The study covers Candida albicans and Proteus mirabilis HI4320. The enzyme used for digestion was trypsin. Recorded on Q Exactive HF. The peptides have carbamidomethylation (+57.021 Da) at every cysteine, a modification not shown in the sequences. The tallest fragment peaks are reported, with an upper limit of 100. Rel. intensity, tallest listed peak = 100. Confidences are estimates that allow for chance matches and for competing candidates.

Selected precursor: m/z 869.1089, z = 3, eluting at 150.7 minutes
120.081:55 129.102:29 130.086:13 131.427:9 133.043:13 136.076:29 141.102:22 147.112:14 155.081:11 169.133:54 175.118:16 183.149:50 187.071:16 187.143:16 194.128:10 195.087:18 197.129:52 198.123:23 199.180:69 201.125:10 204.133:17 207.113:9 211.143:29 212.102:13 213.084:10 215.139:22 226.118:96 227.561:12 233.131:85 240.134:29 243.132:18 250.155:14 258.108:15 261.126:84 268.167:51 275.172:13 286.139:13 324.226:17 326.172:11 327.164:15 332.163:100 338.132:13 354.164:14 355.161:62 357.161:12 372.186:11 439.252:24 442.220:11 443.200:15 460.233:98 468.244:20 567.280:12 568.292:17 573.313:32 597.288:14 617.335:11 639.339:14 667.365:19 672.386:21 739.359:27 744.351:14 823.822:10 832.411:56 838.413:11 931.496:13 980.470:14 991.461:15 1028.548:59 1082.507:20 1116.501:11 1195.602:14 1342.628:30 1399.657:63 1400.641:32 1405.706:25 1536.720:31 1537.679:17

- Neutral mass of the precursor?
  It is 2604.305 Da, since (m/z − 1.00728) × 3 gives that value.

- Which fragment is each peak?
  175.118 y(1) +R; 460.233 y(4) +PMG; 573.313 y(5) +L; 672.386 y(6) +V; 832.411 y(7) +C; 931.496 y(8) +V; 1028.548 y(9) +P; 1342.628 y(12) +PGC; 1399.657 y(13) +G; 1536.720 y(14) +H; 324.226 b(3) +LLP; 442.220 y(4)-H2O; 443.200 y(4)-NH3; 199.180 a(2); 212.102 internal GPG; 355.161 internal PQE; 357.161 internal CPV; 468.244 internal LPQE; 597.288 internal PQEIE; 744.351 internal PQEIEF; 120.081 imm. F; 133.043 imm. C(cam)

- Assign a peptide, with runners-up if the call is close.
    LLPQEIEFVHGPGCPVCVLPMGR (confident, 98%)

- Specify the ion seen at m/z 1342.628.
  The peak at m/z 1342.628 is assigned to y(12), which represents the last 12 residues (PGCPVCVLPMGR), charge 1+.